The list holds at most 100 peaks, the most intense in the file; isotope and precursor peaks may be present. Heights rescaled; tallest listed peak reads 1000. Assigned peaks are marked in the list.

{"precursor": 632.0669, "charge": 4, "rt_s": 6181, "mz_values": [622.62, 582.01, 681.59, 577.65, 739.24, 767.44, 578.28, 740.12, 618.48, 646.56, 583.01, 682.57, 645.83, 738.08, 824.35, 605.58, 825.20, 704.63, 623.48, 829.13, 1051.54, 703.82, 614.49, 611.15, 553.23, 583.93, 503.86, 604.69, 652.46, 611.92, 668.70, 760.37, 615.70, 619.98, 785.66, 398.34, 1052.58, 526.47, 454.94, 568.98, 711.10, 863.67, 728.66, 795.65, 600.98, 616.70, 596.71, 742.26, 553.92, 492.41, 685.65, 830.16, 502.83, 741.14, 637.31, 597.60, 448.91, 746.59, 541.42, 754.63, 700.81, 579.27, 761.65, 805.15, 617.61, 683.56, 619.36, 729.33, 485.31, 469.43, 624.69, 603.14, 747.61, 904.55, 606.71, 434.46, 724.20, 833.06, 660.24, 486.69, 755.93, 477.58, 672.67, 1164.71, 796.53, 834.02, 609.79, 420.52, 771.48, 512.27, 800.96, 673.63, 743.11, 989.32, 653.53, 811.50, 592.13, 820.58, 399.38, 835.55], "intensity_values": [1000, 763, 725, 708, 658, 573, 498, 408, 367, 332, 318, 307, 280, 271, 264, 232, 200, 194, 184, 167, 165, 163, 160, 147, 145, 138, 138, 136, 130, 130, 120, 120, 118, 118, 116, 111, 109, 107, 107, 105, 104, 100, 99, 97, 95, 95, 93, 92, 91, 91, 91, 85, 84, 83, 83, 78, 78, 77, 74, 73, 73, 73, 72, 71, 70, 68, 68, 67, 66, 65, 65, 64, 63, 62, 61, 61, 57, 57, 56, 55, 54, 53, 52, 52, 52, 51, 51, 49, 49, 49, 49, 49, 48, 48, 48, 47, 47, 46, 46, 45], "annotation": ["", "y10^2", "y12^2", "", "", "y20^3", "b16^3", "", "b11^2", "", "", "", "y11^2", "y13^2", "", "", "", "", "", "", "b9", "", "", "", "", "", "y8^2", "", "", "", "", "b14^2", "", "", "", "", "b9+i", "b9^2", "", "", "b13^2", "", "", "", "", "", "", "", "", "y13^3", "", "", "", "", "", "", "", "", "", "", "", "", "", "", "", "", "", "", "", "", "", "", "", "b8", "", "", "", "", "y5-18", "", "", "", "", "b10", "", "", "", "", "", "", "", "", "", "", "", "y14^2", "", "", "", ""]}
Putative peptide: ILGVKDDYFIAQGVGRDEMENR (99%)
PTMs: none; Chemical formula: C109H173N31O36S; Monoisotopic mass: 2524.2380 Da; Mass error: +0.2 ppm; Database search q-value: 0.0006; Measured neutral mass: 2524.238 Da; Order not fixed by the main ion series: G3-Y8, G15-R16, D17-R22

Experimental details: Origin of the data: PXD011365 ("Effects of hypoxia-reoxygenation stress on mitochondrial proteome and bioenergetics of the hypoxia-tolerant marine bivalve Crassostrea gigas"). Derived from Magallana gigas. Conditions of this sample: material: gill mitochondria; extract: phosphoprotein-enriched mitochondrial proteins. Proteolytic enzyme: trypsin. Ions fragmented via CID. Fragment m/z values are accurate only to about 0.5.